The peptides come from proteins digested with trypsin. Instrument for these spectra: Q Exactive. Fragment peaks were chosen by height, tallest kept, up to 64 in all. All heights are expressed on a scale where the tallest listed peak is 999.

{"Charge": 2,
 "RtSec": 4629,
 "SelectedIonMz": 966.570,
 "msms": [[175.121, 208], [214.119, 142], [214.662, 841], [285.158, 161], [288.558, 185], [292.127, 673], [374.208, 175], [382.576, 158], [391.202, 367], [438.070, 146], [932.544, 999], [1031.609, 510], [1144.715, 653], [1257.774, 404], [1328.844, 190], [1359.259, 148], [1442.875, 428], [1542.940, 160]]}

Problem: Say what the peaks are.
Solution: 175.121: y1 +R, 932.544: y8, 1031.609: y9 +V, 1144.715: y10 +L, 1257.774: y11 +L, 1328.844: y12 +A, 1442.875: y13 +N, 292.127: b3 +SGF, 391.202: b4 +V, 214.119: internal-VN, 285.158: internal-VNA, 374.208: internal-PYL

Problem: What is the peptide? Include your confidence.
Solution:
1) SGFVVNALLVPYLLSAIR | 99%

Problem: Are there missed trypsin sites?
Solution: There are none.

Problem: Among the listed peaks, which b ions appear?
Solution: b3 and b4.